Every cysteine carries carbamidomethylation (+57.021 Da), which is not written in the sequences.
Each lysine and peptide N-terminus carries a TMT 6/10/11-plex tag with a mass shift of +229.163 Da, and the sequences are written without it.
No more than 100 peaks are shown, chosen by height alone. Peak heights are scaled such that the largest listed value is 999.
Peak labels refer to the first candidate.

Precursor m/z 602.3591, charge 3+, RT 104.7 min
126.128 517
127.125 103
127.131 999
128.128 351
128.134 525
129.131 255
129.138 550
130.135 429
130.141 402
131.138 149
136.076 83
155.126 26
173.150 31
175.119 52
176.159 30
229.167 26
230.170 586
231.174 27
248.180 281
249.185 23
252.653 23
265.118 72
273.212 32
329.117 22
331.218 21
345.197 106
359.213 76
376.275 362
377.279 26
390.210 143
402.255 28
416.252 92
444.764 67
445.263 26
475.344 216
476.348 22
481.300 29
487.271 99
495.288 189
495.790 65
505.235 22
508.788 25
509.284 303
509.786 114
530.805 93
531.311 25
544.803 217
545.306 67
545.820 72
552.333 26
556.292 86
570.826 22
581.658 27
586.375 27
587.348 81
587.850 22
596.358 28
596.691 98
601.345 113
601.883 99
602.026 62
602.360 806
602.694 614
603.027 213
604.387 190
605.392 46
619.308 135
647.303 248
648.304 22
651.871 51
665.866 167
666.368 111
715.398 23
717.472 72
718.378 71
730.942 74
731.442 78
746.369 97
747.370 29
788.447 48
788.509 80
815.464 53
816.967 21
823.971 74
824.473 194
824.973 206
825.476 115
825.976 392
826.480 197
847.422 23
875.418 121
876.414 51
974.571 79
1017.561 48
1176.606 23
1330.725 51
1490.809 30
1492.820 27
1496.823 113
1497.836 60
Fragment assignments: 127.131: reporter ion; 602.360: p^3; 602.694: p^3 isotope; 230.170: cleaved tag; 129.138: reporter ion; 128.134: reporter ion; 126.128: reporter ion; 130.135: reporter ion; 130.141: reporter ion; 376.275: y1; 128.128: reporter ion; 509.284: b5^2; 129.131: reporter ion; 544.803: b6^2; 475.344: y2; 603.027: p^3 2nd isotope; 604.387: y3; 665.866: b8^2; 131.138: reporter ion; 509.786: b5^2 isotope; 666.368: b8^2 isotope; 345.197: b1; 127.125: reporter ion; 416.252: b3^2; 788.509: y5; 974.571: y7; 731.442: y9^2 isotope; 730.942: y9^2; 717.472: y4; 545.306: b6^2 isotope; 444.764: b4^2; 1330.725: b8; 1017.561: b5; 605.392: y3 isotope; 596.358: p-H2O^3; 586.375: y3-H2O; 231.174: cleaved tag isotope; 445.263: b4^2 isotope; 377.279: y1 isotope; 715.398: b9^2; 476.348: y2 isotope
Candidate peptides: {"DKEGEALEVK": "99%"}
Molecular formula: C71[13C]12H140N15[15N]3O25
Theoretical neutral mass: 1804.0551 Da
Error: +0.2 ppm
Bond coverage: 8 of 9
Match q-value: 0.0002
From protein: Mitochondrial import receptor subunit TOM70 (TOMM70, O94826)
Residues: 284-293
Species: Homo sapiens
Observed mass: 1804.055 Da

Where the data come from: Sample organism: Homo sapiens. Experimental condition: material: lung tissue; clinical group: never-smoker lung adenocarcinoma without EGFR or ALK alteration; extract: tryptic peptides, high-pH reversed-phase fraction, global proteome; fraction: 3. The sample was digested using trypsin. Spectra were acquired by HCD fragmentation; the instrument was Q Exactive.